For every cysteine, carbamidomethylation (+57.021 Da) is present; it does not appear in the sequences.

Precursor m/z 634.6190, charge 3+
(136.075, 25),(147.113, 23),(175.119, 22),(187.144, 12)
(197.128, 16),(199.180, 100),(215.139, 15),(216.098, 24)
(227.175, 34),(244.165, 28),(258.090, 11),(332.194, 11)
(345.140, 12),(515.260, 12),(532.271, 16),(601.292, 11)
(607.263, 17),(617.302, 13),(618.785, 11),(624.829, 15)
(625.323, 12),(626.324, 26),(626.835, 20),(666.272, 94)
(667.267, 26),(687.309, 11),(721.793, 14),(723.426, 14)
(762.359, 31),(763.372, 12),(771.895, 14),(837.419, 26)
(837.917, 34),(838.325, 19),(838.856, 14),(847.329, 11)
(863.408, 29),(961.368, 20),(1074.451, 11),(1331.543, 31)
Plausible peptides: {"IITNEPCLNCTCHNR": "almost certain, 99%"}
Mods: only the fixed ones; Precursor mass error: +0.5 ppm; Intensity explained: 51%; Backbone bonds with an ion: 7 of 14; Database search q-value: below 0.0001
Labelled peaks: 199.180 (a2), 666.272 (y10^2+), 227.175 (b2), 1331.543 (y10), 216.098 (int(TN)), 175.119 (y1), 961.368 (y7), 838.325 (y13^2+), 197.128 (int(IT-H2O)), 215.139 (int(IT)), 721.793 (y11-H2O^2+), 345.140 (int(TNE)), 187.144 (int(IT-CO)), 258.090 (int(PC)), 1074.451 (y8), 687.309 (y5), 847.329 (y6)

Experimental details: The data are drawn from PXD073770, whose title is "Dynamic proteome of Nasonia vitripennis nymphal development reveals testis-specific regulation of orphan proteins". Source species: Nasonia vitripennis. The proteins had been digested by trypsin. Instrument for these spectra: Q Exactive HF.